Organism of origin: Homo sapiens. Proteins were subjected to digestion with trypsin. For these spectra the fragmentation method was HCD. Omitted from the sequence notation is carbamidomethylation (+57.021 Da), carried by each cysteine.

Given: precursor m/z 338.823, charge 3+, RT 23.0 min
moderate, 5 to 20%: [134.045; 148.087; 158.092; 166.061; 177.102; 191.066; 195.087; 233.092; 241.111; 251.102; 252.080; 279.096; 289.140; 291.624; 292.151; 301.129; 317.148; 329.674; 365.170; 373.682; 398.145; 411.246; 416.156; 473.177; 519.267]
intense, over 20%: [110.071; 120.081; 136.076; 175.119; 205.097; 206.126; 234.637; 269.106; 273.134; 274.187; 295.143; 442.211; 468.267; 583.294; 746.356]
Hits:
1. MHYDGHVR: near certain, 99%
From protein: Pleckstrin homology domain-containing family G member 5 (PLEKHG5, O94827); Species: Homo sapiens; Order taken from the database: none
Fragment matches:
- 110.071: imm H
- 295.143: y7(3+)
- 583.294: y5
- 468.267: y4
- 274.187: y2
- 136.076: imm Y
- 234.637: y4(2+)
- 746.356: y6
- 442.211: y7(2+)
- 269.106: b2
- 175.119: y1
- 206.126: y3(2+)
- 273.134: internal HY-CO
- 373.682: y6(2+)
- 301.129: internal HY
- 411.246: y3
- 365.170: y6-NH3(2+)
- 195.087: internal GH
- 241.111: a2
- 416.156: internal HYD
- 292.151: y5(2+)
- 473.177: internal HYDG
- 251.102: internal YD-CO
- 279.096: internal YD
- 158.092: y1-NH3